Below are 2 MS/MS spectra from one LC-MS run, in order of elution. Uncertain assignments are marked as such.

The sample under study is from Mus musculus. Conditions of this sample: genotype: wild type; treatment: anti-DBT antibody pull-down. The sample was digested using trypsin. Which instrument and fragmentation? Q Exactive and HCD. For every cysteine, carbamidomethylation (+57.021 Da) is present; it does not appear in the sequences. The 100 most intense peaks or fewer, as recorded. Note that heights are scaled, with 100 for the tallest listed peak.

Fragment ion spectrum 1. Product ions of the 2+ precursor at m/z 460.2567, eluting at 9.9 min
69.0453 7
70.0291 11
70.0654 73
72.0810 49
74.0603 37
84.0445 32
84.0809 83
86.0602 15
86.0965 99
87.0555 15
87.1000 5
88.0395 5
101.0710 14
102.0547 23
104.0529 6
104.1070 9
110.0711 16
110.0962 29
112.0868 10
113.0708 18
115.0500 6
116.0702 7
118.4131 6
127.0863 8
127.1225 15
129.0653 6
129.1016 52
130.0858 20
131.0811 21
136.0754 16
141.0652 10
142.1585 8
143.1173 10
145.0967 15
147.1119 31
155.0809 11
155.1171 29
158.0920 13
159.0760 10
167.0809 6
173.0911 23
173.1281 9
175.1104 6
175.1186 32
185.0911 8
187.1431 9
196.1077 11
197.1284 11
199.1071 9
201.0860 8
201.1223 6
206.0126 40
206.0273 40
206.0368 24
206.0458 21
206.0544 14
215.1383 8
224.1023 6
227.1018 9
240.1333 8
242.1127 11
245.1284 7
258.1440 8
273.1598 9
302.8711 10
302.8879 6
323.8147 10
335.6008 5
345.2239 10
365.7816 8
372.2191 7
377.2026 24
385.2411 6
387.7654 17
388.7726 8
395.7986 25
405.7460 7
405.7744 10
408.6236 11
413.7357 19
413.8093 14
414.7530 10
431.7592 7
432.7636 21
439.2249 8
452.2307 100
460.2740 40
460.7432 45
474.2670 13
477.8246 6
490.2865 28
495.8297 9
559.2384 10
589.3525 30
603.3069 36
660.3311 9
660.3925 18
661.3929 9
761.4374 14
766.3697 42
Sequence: GTTAVLTEK
Match confidence: fairly confident
Next best: -
Identified fragments: immonium L/I 86.0965, immonium K-NH3 84.0809, y1-H2O 129.1016, immonium V 72.0810, immonium T 74.0603, immonium E-H2O 84.0445, y1 147.1119, y5 589.3525, y4 490.2865, y3 377.2026, immonium E 102.0547, a2 131.0811, y1-NH3 130.0858, y6 660.3925, y7 761.4374, b3-H2O 242.1127, b2 159.0760, b2-H2O 141.0652, y6 M+1 661.3929, y2-H2O 258.1440, y7-H2O²⁺ 372.2191, int TAVL 385.2411, immonium L/I M+1 87.1000

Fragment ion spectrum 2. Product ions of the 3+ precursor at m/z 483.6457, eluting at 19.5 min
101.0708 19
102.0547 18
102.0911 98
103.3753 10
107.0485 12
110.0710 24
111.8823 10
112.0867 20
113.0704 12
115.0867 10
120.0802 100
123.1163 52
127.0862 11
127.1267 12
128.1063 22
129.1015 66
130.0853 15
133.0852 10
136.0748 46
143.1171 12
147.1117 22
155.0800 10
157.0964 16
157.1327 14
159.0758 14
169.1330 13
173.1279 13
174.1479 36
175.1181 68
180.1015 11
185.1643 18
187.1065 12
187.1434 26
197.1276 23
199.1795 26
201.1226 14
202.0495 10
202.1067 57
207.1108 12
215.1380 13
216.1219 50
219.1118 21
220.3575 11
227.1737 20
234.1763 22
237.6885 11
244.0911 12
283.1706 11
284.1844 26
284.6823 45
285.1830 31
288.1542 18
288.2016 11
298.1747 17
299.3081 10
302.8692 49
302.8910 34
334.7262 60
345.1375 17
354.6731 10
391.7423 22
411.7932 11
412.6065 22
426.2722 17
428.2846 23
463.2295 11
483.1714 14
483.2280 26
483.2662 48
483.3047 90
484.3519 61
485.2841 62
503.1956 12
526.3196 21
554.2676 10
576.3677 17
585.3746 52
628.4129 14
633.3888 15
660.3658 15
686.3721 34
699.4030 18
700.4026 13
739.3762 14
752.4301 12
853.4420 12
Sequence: not identified